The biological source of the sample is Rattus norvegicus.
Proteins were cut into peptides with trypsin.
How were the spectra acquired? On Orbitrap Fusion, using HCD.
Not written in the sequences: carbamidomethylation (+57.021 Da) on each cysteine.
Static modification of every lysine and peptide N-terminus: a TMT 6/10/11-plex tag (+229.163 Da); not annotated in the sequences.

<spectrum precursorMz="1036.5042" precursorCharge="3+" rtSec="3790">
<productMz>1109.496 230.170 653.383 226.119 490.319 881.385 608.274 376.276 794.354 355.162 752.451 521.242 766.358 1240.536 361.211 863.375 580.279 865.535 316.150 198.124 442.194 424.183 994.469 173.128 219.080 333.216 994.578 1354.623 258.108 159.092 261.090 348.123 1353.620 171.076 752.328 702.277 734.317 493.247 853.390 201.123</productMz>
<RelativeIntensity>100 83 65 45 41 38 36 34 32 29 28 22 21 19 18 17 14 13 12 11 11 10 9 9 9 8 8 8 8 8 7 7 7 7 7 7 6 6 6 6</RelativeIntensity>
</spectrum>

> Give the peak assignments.
376.276  y1
490.319  y2
653.383  y3
752.451  y4
865.535  y5
994.578  y6
361.211  b1
521.242  b2
608.274  b3
794.354  b4
881.385  b5
994.469  b6
1109.496  b7
1240.536  b8
1353.620  b9
863.375  b5-H2O
333.216  a1
493.247  a2
580.279  a3
766.358  a4
853.390  a5
173.128  int SL-CO
198.124  int PQ-CO
201.123  int SL
219.080  int SM
226.119  int PQ
258.108  int QE
261.090  int ME
316.150  int SLD
348.123  int ESM
355.162  int PQE
442.194  int PQES
702.277  int PQESME
159.092  imm(W)
230.170  cleaved tag
1354.623  b9 M+1

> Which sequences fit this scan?
1. MCSWSLDMLSTPQESMELVYNK (almost certain, 99%)